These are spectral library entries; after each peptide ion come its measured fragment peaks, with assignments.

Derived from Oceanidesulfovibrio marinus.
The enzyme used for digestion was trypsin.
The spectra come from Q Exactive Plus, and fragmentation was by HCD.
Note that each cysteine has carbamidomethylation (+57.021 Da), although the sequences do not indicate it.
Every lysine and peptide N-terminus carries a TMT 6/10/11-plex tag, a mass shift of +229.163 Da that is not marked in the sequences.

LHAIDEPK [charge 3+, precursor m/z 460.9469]
102.055 55 immonium E
103.039 450
103.076 49
110.071 135 immonium H
120.081 156
133.086 257
147.065 89
157.133 77
158.092 44
173.128 46
175.119 171
177.112 113
191.091 60
197.056 46
207.123 47
217.081 110 DE-CO internal
220.844 50
220.856 47
226.662 194
229.118 62 ID internal
230.170 359 cleaved tag
232.140 244
235.117 87
237.168 381 y2 2+
240.660 703 b2 2+
245.076 69 DE internal
248.180 88
262.181 74
263.105 45
276.178 453 b3 2+
315.675 111
318.723 215
332.720 69 b4 2+
335.210 209
335.711 212
343.253 136 b1
345.197 41
351.194 85
365.191 49
369.198 106
376.275 641 y1
390.233 577 b5 2+
391.751 101
392.253 136
415.253 82
440.264 66
443.208 41
444.292 120
452.316 43 a2
454.756 69 b6 2+
473.328 999 y2
480.312 476 b2
489.360 89
504.333 175
523.353 52 a3
551.350 478 b3
584.359 152 y3-H2O
590.406 63
591.327 68
602.370 147 y3
664.433 44 b4
690.364 100
717.397 226 y4
779.461 94 b5
Est. probability: 0.99

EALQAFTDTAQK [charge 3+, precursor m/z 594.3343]
101.071 126 immonium Q
110.072 39
120.081 999 immonium F
145.097 42 TA-CO internal
173.092 48 TA internal
175.119 55
189.087 43 TD-CO internal
191.118 60 AF-CO internal
199.071 62 TD-H2O internal
217.082 151 TD internal
219.113 58 AF internal
230.170 193 cleaved tag
231.113 51 FT-H2O internal
239.095 60
243.666 70
244.157 73 y2-NH3 2+
249.123 92 FT internal
252.670 62 y2 2+
270.108 38
272.170 55
285.009 88
286.009 49
299.061 54
300.118 166 TDT-H2O internal
318.129 76 TDT internal
336.199 320
346.139 42
355.069 193
356.070 230
357.067 96
359.212 46 b1
371.718 219
376.275 650 y1
430.250 161 b2
445.252 42
447.186 36
486.324 47 y2-H2O
487.306 175 y2-NH3
495.776 132
504.334 784 y2
543.333 323 b3
559.325 37
560.362 49
562.828 48
575.284 51
575.371 370 y3
585.804 55
646.317 43
671.392 542 b4
676.419 182 y4
704.324 46
706.397 37
714.432 39 a5
717.352 83
742.429 720 b5
773.434 55 y5-H2O
791.447 162 y5
861.504 37 a6
874.483 52 y6-H2O
889.497 197 b6
892.494 120 y6
949.483 62
990.546 45 b7
1105.572 43 b8
Est. probability: 0.99

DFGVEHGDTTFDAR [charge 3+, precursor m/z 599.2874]
100.112 63
102.055 61 immonium E
110.071 779 immonium H
115.087 67
120.081 51 immonium F
136.075 64
138.055 64
156.076 111
157.133 213
158.092 52 y1-NH3
175.119 220 y1
185.128 264
200.140 51
202.053 50
219.080 86
220.306 151
226.118 167
229.130 50 y2-NH3
230.170 314 cleaved tag
242.149 352
246.156 999 y2
248.180 352
272.188 50
279.145 57
313.223 190
341.145 81
345.196 82 b1
348.121 107
376.275 283
429.181 53
457.731 130 b6 2+
461.207 74
463.306 149
473.328 248
485.593 57
486.240 71 b7 2+
510.230 133 y9 2+
528.329 75
532.365 122
543.756 137 b8 2+
549.285 129 b3
557.324 50
559.287 93
578.327 55
593.290 85
620.360 78 a4
626.371 237
635.802 49 b10-H2O 2+
638.407 52
648.354 199 b4
670.412 82
710.355 136
727.387 116
727.888 270
739.456 102
749.400 57 a5
770.425 52
775.850 134 b12 2+
777.398 394 b5
825.372 71 y7
882.394 243 y8
981.587 54
1039.566 97
1040.570 136
Est. probability: 0.99